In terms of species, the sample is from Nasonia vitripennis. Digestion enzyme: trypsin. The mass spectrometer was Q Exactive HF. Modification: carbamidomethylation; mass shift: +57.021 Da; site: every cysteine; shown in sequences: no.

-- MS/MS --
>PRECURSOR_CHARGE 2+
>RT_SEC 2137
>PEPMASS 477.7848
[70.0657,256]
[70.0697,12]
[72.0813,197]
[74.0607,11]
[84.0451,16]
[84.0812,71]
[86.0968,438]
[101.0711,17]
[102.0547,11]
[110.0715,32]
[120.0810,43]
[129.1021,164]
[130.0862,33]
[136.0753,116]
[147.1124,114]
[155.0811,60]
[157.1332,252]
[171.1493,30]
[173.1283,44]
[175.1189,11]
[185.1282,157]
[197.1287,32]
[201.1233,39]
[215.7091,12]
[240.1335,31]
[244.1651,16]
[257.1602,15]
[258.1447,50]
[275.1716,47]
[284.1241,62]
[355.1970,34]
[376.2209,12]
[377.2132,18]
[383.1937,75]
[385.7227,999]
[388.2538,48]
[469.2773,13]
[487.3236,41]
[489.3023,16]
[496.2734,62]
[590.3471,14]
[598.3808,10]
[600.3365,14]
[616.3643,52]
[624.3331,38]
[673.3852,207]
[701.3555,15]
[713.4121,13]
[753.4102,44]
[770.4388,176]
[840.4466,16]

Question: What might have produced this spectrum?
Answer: LAPGEVLQK (confident)

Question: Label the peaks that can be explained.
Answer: 147.1124: y1; 275.1716: y2; 388.2538: y3; 487.3236: y4; 244.1651: y4++; 616.3643: y5; 673.3852: y6; 770.4388: y7; 385.7227: y7++; 185.1282: b2; 129.1021: y1-H2O; 130.0862: y1-NH3; 257.1602: y2-H2O; 258.1447: y2-NH3; 753.4102: y7-NH3; 377.2132: y7-NH3++; 157.1332: a2; 155.0811: int. PG; 284.1241: int. PGE; 383.1937: int. PGEV; 496.2734: int. PGEVL; 624.3331: int. PGEVLQ; 70.0657: Imm-P; 72.0813: Imm-V; 84.0451: Imm-E-H2O; 84.0812: Imm-K-NH3; 86.0968: Imm-L/I; 101.0711: Imm-Q; 102.0547: Imm-E

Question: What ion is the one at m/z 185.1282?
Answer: The ion b2 accounts for m/z 185.1282: the first 2 residues (LA), charge 1+.

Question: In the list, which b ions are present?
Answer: b2.

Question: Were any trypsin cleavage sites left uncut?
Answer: The peptide contains none.